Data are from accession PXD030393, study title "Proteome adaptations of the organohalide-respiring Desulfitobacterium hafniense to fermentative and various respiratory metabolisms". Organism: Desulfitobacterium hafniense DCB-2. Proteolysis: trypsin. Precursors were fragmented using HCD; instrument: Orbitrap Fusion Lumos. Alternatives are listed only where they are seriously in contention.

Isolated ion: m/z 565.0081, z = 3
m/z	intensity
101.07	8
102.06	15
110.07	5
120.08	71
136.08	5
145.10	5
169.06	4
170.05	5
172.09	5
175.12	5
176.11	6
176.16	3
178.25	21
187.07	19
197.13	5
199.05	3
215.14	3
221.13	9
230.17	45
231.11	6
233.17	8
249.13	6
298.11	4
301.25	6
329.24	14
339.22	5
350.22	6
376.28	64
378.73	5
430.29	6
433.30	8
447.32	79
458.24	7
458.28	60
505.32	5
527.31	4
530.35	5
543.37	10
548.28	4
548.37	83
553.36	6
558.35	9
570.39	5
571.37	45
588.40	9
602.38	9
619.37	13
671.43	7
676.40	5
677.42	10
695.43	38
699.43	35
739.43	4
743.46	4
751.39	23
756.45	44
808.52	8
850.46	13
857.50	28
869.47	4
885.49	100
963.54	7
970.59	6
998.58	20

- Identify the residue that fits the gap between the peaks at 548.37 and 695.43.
  The interval measures 147.06 and matches phenylalanine (F), residue mass 147.07.

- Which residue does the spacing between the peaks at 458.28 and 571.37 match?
  The interval measures 113.09 and matches leucine or isoleucine (L/I), residue mass 113.08.

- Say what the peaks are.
  376.28: y1 +K[TMT6plex] | 447.32: y2 +A | 548.37: y3 +T | 695.43: y4 +F | 808.52: y5 +L | 329.24: b1 +[TMT6plex]-V | 458.28: b2 +E | 571.37: b3 +I | 699.43: b4 +Q | 756.45: b5 +G | 885.49: b6 +E | 998.58: b7 +L | 530.35: y3-H2O | 677.42: y4-H2O | 339.22: y4-H2O^2 | 553.36: b3-H2O | 739.43: b5-NH3 | 301.25: a1 | 430.29: a2 | 543.37: a3 | 671.43: a4 | 857.50: a6 | 970.59: a7 | 169.06: int. GE-H2O | 187.07: int. GE | 221.13: int. FT-CO | 231.11: int. FT-H2O | 249.13: int. FT | 101.07: Imm-Q | 102.06: Imm-E | 120.08: Imm-F | 230.17: intact tag

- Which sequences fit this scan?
  [TMT6plex]-VEIQGELFTAK[TMT6plex] [99%]